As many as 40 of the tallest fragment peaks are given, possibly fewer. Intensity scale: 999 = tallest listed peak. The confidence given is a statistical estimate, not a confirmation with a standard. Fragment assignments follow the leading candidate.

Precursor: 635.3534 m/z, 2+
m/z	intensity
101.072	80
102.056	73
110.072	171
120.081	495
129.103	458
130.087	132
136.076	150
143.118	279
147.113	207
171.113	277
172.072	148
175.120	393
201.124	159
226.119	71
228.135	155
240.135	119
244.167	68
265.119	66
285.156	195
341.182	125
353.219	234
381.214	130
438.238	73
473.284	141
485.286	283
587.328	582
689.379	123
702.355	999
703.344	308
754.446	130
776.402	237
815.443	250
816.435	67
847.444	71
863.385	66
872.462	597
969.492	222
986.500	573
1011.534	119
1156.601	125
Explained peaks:
y1 175.12
y4 473.28
y5 587.33
y6 702.36
y7 815.44
y8 872.46
y9 986.50
y11 1156.60
b2 171.11
b4-NH3 381.21
b5-NH3 438.24
a2 143.12
int(NG) 172.07
int(LN) 228.14
int(GLN) 285.16
Q immonium 101.07
Top hit: LGLNGIDNGQIR
Reliability: confident
Mods: none
Calculated mass: 1268.6837 Da
Intensity explained: 55%
Bonds covered: 9 of 11
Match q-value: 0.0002
Measured neutral mass: 1268.692 Da
Residues the ladder does not order: G9-I11

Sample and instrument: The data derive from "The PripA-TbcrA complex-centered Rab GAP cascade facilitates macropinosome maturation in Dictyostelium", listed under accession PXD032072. Organism of origin: Dictyostelium discoideum. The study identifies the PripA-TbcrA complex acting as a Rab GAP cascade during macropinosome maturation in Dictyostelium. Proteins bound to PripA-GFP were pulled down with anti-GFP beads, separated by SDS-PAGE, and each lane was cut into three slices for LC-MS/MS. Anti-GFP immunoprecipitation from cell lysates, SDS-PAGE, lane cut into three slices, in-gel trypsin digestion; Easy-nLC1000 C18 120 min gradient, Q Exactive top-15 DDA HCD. The digest was prepared with trypsin. Mass spectrometer: Q Exactive. Fragmentation method: HCD.